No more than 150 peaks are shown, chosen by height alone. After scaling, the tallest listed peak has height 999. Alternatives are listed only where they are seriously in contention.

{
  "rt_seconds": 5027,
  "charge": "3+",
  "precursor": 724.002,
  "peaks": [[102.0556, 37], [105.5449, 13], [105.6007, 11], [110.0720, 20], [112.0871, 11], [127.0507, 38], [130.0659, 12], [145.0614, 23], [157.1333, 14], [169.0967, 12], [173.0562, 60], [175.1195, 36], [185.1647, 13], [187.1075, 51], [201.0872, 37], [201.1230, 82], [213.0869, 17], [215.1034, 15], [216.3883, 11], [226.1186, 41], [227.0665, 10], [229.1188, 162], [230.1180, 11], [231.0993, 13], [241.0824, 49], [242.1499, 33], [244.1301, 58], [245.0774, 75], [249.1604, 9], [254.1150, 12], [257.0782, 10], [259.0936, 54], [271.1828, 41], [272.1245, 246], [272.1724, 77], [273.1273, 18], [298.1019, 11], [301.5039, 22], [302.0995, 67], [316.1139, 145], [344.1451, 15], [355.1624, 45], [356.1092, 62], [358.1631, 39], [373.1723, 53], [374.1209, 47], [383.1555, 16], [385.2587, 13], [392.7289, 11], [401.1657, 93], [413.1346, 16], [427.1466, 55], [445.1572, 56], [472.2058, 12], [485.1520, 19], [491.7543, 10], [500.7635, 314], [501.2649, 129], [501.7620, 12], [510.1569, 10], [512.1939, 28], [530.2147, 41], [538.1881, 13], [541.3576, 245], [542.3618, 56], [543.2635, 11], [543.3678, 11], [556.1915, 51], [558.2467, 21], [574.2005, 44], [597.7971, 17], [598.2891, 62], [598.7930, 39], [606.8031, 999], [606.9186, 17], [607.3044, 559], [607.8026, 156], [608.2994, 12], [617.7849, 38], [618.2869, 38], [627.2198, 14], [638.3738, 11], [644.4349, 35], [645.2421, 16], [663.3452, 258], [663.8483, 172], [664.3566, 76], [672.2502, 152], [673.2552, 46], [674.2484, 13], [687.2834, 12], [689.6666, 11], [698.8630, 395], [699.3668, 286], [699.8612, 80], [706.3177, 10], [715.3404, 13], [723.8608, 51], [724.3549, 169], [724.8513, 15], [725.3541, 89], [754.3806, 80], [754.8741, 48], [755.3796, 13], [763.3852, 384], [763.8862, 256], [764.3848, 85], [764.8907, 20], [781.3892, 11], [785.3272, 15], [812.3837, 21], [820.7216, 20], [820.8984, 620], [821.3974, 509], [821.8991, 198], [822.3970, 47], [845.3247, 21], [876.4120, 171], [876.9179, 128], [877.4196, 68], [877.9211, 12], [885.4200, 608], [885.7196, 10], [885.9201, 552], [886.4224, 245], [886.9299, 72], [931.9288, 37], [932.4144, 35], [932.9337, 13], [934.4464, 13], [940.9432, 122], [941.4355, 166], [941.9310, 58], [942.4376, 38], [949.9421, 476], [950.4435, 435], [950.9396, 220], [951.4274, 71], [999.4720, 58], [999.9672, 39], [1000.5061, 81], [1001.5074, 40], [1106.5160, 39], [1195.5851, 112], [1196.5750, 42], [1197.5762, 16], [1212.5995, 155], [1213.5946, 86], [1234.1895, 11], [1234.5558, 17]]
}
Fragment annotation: 102.0556 immonium E | 112.0871 immonium R-NH3 | 145.0614 a2+ | 173.0562 b2+ | 175.1195 y1+ | 187.1075 int. DV-CO | 201.0872 int. EA | 201.1230 int. VE-CO | 213.0869 int. PD | 215.1034 int. DV | 227.0665 int. ED-H2O | 229.1188 int. VE | 231.0993 int. EE-CO | 241.0824 int. EE-H2O | 244.1301 a3+ | 245.0774 int. ED | 254.1150 b3-H2O+ | 259.0936 int. EE | 271.1828 y4++ | 272.1245 b3+ | 272.1724 y2+ | 273.1273 b3+ isotope | 298.1019 int. DEA-H2O | 316.1139 int. DEA | 344.1451 int. DVE | 356.1092 int. EED-H2O | 358.1631 int. VEE | 373.1723 a4+ | 374.1209 int. EED | 383.1555 b4-H2O+ | 392.7289 y6++ | 401.1657 b4+ | 445.1572 int. EDEA | 491.7543 y8-H2O++ | 500.7635 y8++ | 501.2649 y8++ isotope | 501.7620 y8++ 2nd isotope | 530.2147 b5+ | 541.3576 y4+ | 542.3618 y4+ isotope | 543.3678 y4+ 2nd isotope | 597.7971 y10-H2O++ | 598.2891 y10-NH3++ | 598.7930 y10-NH3++ isotope | 606.8031 y10++ | 607.3044 y10++ isotope | 607.8026 y10++ 2nd isotope | 608.2994 y10++ 3rd isotope | 638.3738 y5-H2O+ | 645.2421 b6+ | 663.3452 y11++ | 663.8483 y11++ isotope | 672.2502 int. PDSEQD | 673.2552 int. PDSEQD isotope | 698.8630 y12++ | 699.3668 y12++ isotope | 754.3806 y13-H2O++ | 763.3852 y13++ | 763.8862 y13++ isotope | 764.3848 y13++ 2nd isotope | 764.8907 y13++ 3rd isotope | 812.3837 y14-NH3++ | 820.8984 y14++ | 821.3974 y14++ isotope | 821.8991 y14++ 2nd isotope | 822.3970 y14++ 3rd isotope | 845.3247 b8+ | 876.4120 y15-H2O++ | 876.9179 y15-H2O++ isotope | 877.4196 y15-H2O++ 2nd isotope | 877.9211 y15-H2O++ 3rd isotope | 885.4200 y15++ | 885.9201 y15++ isotope | 886.4224 y15++ 2nd isotope | 886.9299 y15++ 3rd isotope | 940.9432 y16-H2O++ | 941.4355 y16-NH3++ | 941.9310 y16-NH3++ isotope | 942.4376 y16-NH3++ 2nd isotope | 949.9421 y16++ | 950.4435 y16++ isotope | 950.9396 y16++ 2nd isotope | 999.4720 y17++ | 999.9672 y17++ isotope | 1212.5995 y10+ | 1213.5946 y10+ isotope
Proposed peptides: {"GDVEEDEAIPDSEQDIRPR": "99%"}
Mods: none
Chemical formula: C88H140N26O38
Calculated monoisotopic mass: 2168.9822 Da
Bonds covered: 13 of 18
Observed mass: 2168.984 Da

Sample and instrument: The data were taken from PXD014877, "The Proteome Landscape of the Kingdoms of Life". A survey of the proteomes of about 100 taxonomically diverse organisms from all kingdoms of life (bacteria, archaea, protists, fungi, plants, animals), measured with one standardized workflow using a microstructured chromatography column. Eukaryotic digests were split into 8 high-pH reversed-phase fractions, while prokaryotes were measured as single runs. The data are used to compare proteome composition across species and to train peptide property prediction. Recorded for this sample: organism: Gallus gallus; fraction: high-pH fraction 7. Proteins were proteolysed with trypsin. Instrument: Q Exactive; fragmentation: HCD.